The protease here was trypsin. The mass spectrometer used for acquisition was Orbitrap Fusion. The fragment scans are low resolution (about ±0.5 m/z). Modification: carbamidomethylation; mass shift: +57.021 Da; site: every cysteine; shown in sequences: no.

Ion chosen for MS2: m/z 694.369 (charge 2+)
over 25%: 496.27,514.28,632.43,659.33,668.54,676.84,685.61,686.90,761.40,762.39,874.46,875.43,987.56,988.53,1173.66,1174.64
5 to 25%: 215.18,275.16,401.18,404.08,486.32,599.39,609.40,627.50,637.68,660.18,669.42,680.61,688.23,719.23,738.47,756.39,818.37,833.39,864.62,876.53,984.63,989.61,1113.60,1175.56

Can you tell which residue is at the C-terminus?
Lysine, i.e. K.

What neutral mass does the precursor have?
1386.723 Da, where the mass equals 2 times (m/z − 1.00728).

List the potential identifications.
TLGEILEDIEAGK
Estimated confidence: 99%
Could also be: -

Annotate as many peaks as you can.
* 215.18 = b2
* 275.16 = y3
* 401.18 = b4
* 486.32 = a5
* 496.27 = b5-H2O
* 514.28 = b5
* 599.39 = a6
* 609.40 = b6-H2O
* 627.50 = b6
* 632.43 = y6
* 685.61 = precursor-H2O++
* 738.47 = b7-H2O
* 756.39 = b7
* 761.40 = y7
* 762.39 = y7 isotope
* 874.46 = y8
* 875.43 = y8 isotope
* 984.63 = b9
* 987.56 = y9
* 988.53 = y9 isotope
* 1113.60 = b10
* 1173.66 = y11
* 1174.64 = y11 isotope